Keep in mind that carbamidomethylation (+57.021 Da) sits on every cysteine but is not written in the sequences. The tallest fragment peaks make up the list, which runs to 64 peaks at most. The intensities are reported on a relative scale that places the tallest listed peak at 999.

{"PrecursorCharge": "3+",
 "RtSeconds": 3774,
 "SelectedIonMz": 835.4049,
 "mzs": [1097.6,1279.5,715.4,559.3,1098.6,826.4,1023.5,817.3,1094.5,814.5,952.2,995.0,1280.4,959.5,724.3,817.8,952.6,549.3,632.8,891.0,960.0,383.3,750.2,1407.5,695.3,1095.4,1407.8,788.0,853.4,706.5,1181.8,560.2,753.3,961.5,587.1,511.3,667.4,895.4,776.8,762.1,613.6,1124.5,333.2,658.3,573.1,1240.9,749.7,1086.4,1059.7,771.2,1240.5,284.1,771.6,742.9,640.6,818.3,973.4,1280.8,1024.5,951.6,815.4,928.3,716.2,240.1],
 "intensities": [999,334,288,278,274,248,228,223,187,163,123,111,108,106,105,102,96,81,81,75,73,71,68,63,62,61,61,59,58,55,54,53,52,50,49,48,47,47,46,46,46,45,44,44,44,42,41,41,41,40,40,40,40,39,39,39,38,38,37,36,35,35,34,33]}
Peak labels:
1097.6: y10
1279.5: b13
715.4: y7
559.3: y5
1098.6: y10+i
826.4: y16^2
1023.5: b10
817.3: y16-18^2
1094.5: b11
814.5: y8
995.0: y19^2
1280.4: b13+i
959.5: y18^2
724.3: b7
549.3: y10^2
891.0: y17^2
695.3: b14-18^2
1095.4: b11+i
1407.8: b14
853.4: b8
560.2: y5+i
587.1: b6
895.4: b17^2
776.8: y15^2
333.2: y3
658.3: y6
1059.7: y20^2
973.4: b19^2
1024.5: b10+i
815.4: y8+i
716.2: y7+i
240.1: b3-18
Proposed peptides:
#1 AADEEAHEVAAGQKPWVGVPESAR (confidence 99%)
Modifications: none | Formula: C108H166N32O37 | Theoretical neutral mass: 2503.2092 Da | Matched intensity: 72% | Bonds covered: 15 of 23 | Source protein: Malonyl-CoA:ACP transacylase (MAT) domain-containing protein (AB1Y20_004610, A0AB34IYK4) | Residues: 207-230 | Protein's organism: Prymnesium parvum | Measured neutral mass: 2503.193 Da

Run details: The sample is from Prymnesium parvum. Recorded for this sample: strain: 12B1; material: lyophilized cell pellet; extract: tryptic peptides (urea/SDS lysate). The digesting enzyme was trypsin. For these measurements the instrument was Orbitrap Fusion and fragmentation was done by CID. MS2 resolution: low (0.5 m/z tolerance).